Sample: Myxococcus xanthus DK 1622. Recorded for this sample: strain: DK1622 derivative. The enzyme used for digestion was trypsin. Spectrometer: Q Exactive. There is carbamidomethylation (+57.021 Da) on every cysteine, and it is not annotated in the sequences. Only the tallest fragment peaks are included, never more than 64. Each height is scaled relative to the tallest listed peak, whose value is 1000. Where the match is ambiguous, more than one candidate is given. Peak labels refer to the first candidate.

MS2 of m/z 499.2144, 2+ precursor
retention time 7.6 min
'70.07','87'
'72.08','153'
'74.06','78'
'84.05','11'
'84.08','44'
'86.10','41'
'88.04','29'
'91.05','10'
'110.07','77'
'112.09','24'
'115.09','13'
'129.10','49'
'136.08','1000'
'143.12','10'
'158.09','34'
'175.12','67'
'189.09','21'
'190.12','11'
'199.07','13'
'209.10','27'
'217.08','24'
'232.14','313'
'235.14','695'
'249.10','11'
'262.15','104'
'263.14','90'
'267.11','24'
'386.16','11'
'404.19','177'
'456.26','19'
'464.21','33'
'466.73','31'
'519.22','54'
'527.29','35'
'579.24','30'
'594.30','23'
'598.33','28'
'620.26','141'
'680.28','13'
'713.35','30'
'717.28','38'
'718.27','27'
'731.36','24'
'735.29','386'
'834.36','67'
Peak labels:
72.08 → imm(V)
74.06 → imm(T)
88.04 → imm(D)
112.09 → imm(R-NH3)
136.08 → imm(Y)
158.09 → y1-NH3
175.12 → y1
189.09 → int. DT-CO
199.07 → int. DT-H2O
217.08 → int. DT
232.14 → y2
235.14 → a2
263.14 → b2
404.19 → y4
519.22 → y5
620.26 → y6
717.28 → y7-H2O
718.27 → y7-NH3
735.29 → y7
834.36 → y8
Interpretation: YVDTN(+0.98)GDGR
Match confidence: 99%
Precursor mass error: -0.6 ppm; Bond coverage: 7 of 8; Source protein: Lipoprotein (MXAN_2710, Q1D8U6); Position in protein: 362-370; Neutral mass: 996.414 Da; Order not fixed by the main ion series: G6-D7